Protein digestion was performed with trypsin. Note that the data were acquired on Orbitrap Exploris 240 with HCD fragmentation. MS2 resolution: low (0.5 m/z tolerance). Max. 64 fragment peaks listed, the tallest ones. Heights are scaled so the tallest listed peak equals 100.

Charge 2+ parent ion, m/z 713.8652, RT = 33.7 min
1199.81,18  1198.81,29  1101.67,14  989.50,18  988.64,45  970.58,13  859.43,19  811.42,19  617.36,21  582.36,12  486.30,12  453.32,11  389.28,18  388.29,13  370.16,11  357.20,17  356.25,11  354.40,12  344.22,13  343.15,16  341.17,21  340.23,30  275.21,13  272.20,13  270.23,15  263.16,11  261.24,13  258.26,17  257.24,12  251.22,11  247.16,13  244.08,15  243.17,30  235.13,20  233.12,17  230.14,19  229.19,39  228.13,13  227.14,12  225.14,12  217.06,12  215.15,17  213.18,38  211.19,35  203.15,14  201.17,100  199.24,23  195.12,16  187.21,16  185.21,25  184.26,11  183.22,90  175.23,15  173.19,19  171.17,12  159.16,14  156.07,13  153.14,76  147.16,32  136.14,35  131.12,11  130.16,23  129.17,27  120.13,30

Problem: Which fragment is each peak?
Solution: {"y1 +K": 147.16, "y2 +Q": 275.21, "y3 +L": 388.29, "y5 +ND": 617.36, "y7 +LE": 859.43, "y8 +E": 988.64, "y9 +I": 1101.67, "y10 +P": 1198.81, "b2 +PM": 229.19, "y1-H2O": 129.17, "y2-H2O": 257.24, "y2-NH3": 258.26, "y8-H2O": 970.58, "b2-H2O": 211.19, "a2": 201.17, "y8 M+1": 989.50, "y10 M+1": 1199.81}

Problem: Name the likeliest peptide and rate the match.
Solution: PMPIELENDLQK
Probability: 99%

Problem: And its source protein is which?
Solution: Ubiquitin carboxyl-terminal hydrolase 7 (LOC409332, A0A7M7MQF9), residues 639 to 650.